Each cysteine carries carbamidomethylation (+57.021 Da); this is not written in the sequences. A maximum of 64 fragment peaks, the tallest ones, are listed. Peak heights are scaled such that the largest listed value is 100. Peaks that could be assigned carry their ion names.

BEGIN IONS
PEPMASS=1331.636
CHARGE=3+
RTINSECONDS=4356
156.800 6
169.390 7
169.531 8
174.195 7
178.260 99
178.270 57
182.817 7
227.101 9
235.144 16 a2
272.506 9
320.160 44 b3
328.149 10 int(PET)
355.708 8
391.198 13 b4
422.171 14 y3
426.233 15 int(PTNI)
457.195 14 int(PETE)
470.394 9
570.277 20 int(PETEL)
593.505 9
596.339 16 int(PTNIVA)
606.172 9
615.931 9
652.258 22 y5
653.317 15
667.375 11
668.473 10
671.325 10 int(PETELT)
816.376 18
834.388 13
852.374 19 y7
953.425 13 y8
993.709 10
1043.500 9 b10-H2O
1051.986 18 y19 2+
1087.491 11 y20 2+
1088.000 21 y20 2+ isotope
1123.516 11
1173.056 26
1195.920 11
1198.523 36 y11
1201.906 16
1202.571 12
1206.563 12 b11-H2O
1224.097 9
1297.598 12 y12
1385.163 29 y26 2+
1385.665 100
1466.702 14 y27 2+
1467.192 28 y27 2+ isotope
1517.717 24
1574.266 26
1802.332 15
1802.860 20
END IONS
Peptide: VYGAPETELTYPTNIVAAPLAEEEHVSSATSITECDK, high, 90%
Formula: C173H270N42O64S
Monoisotopic mass: 3991.8885 Da
Share of listed intensity explained: 41%
Source protein: Microtubule associated protein 1A (MAP1A, A0A096NSP2)
Stretches of unproven order: V1-G3, P5-T10, P12-A17, P19-H25, S27-A29, S31-I32, T33-E34, C35-K37

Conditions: Conditions of this sample: organism: Papio (baboon). Peptides were generated by digestion with trypsin. Instrument: Orbitrap Fusion Lumos (fragmentation by HCD).